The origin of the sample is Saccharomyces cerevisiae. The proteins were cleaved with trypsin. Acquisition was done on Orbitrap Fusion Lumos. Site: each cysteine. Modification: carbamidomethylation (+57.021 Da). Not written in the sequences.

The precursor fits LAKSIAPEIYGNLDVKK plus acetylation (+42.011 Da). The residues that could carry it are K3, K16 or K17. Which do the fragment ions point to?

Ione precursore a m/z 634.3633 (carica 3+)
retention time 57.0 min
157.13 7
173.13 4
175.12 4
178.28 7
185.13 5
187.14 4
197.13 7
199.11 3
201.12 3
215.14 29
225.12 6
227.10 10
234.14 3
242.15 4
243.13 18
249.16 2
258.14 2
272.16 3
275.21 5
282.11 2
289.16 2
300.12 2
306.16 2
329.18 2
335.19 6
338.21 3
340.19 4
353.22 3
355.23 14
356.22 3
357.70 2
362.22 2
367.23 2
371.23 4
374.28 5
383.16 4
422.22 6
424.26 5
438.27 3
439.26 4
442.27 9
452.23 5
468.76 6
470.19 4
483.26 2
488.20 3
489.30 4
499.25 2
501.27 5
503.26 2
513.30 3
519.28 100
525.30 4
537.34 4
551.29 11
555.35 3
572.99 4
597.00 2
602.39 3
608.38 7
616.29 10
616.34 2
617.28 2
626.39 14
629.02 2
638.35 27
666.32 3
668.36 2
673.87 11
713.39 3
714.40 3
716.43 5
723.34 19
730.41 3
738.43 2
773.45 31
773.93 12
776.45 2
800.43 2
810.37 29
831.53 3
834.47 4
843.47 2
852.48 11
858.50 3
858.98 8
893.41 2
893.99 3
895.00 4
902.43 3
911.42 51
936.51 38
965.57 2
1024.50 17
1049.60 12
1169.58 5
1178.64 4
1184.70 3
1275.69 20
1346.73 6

With the modification on K3 there is a fit to y11^2 at 638.35, y7 at 773.45 and y8 at 936.51; with it on K16 there is not. The fragment evidence, y11^2 at 638.35, y7 at 773.45 and y8 at 936.51, agrees with K3 but not with K17. Modified at K3: LAK(ac)SIAPEIYGNLDVKK.

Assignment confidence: highly likely
Explained peaks:
* 275.21 = y2 +KK
* 374.28 = y3 +V
* 489.30 = y4 +D
* 602.39 = y5 +L
* 716.43 = y6 +N
* 773.45 = y7 +G
* 936.51 = y8 +Y
* 468.76 = y8^2
* 1049.60 = y9 +I
* 525.30 = y9^2
* 1178.64 = y10 +E
* 1275.69 = y11 +P
* 638.35 = y11^2
* 1346.73 = y12 +A
* 673.87 = y12^2
* 730.41 = y13^2 +I
* 773.93 = y14^2 +S
* 858.98 = y15^2 +K(ac)
* 572.99 = y15^3
* 185.13 = b2 +LA
* 355.23 = b3 +K(ac)
* 442.27 = b4 +S
* 555.35 = b5 +I
* 626.39 = b6 +A
* 362.22 = b7^2 +P
* 852.48 = b8 +E
* 965.57 = b9 +I
* 338.21 = b3-17
* 424.26 = b4-18
* 537.34 = b5-18
* 608.38 = b6-18
* 353.22 = b7-18^2
* 834.47 = b8-18
* 157.13 = a2
* 272.16 = int(SIA)
* 329.18 = int(AK(ac)S)
* 340.19 = int(PEI)
* 371.23 = int(K(ac)SI)